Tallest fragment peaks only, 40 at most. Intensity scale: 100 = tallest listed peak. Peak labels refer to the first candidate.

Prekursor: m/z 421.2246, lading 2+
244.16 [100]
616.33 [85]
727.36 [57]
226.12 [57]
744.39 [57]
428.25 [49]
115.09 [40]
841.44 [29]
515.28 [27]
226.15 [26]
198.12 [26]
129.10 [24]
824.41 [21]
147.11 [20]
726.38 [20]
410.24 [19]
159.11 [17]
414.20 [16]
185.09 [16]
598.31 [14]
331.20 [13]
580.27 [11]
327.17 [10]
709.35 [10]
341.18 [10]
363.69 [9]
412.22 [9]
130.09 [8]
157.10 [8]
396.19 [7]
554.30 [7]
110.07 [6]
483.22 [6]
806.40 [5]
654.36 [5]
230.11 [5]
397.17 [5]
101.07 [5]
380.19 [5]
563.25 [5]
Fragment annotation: y2 = 244.16; y6 = 616.33; y7-NH3 = 727.36; b2 = 226.12; y7 = 744.39; y4 = 428.25; p = 841.44; y5 = 515.28; y2-H2O = 226.15; a2 = 198.12; y1-H2O = 129.10; y1 = 147.11; y7-H2O = 726.38; y4-H2O = 410.24; b4 = 414.20; internal SP = 185.09; y3 = 331.20; b6-H2O = 580.27; b3 = 327.17; y7-H2O 2+ = 363.69; p-H2O 2+ = 412.22; y1-NH3 = 130.09; internal SP-CO = 157.10; b4-H2O = 396.19; internal QT = 230.11; b4-NH3 = 397.17; imm. Q = 101.07
Sequence: PQTSPSPK
Confidence: 0.90
PTMs: none
Chemical formula: C36H60N10O13
Precursor error: +0.6 ppm
Cleavages seen: 7 of 7

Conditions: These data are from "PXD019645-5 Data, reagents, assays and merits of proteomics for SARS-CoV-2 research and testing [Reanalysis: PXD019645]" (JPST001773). The protease used was trypsin. Data acquired on Orbitrap Fusion Lumos.